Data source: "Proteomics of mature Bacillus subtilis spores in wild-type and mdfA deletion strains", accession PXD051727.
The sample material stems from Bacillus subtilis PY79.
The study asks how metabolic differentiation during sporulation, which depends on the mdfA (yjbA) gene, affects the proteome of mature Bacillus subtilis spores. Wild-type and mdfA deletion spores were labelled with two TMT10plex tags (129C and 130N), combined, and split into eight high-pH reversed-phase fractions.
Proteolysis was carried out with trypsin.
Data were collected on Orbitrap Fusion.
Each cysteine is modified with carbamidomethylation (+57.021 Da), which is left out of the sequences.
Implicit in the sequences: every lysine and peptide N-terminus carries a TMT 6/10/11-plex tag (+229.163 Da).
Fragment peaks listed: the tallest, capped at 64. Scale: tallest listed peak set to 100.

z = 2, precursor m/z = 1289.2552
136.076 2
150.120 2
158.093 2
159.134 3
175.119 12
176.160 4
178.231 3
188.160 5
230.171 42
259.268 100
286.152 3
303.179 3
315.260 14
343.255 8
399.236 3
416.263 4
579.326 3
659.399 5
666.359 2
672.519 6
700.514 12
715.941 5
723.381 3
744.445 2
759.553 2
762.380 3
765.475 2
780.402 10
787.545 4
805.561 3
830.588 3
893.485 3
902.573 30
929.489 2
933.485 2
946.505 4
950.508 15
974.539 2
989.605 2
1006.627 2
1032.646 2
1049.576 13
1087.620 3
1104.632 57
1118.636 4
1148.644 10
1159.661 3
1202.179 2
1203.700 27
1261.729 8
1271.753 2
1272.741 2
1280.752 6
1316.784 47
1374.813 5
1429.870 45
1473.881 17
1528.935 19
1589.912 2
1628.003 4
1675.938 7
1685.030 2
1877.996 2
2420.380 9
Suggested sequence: IKSDSDVLLVVGIGGSYLGAR (confidence 0.99)
Modifications: only the fixed ones; Calculated monoisotopic mass: 2576.4943 Da; Matched intensity: 72%; Backbone bonds with an ion: 19 of 20; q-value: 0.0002; Protein match: Glucose-6-phosphate isomerase (pgi, P80860); Neutral mass: 2576.496 Da
Peak labels:
m/z 175.119: y1+
m/z 303.179: y3+
m/z 416.263: y4+
m/z 579.326: y5+
m/z 666.359: y6+
m/z 723.381: y7+
m/z 780.402: y8+
m/z 893.485: y9+
m/z 950.508: y10+
m/z 1049.576: y11+
m/z 1148.644: y12+
m/z 1261.729: y13+
m/z 1374.813: y14+
m/z 1473.881: y15+
m/z 1675.938: y17+
m/z 1877.996: y19+
m/z 343.255: b1+
m/z 700.514: b2+
m/z 787.545: b3+
m/z 902.573: b4+
m/z 989.605: b5+
m/z 1104.632: b6+
m/z 1203.700: b7+
m/z 1316.784: b8+
m/z 1429.870: b9+
m/z 1528.935: b10+
m/z 1628.003: b11+
m/z 1685.030: b12+
m/z 158.093: y1-NH3+
m/z 286.152: y3-NH3+
m/z 399.236: y4-NH3+
m/z 933.485: y10-NH3+
m/z 315.260: a1+
m/z 672.519: a2+
m/z 759.553: a3+
m/z 1280.752: p-NH3++
m/z 136.076: Imm-Y
m/z 230.171: intact tag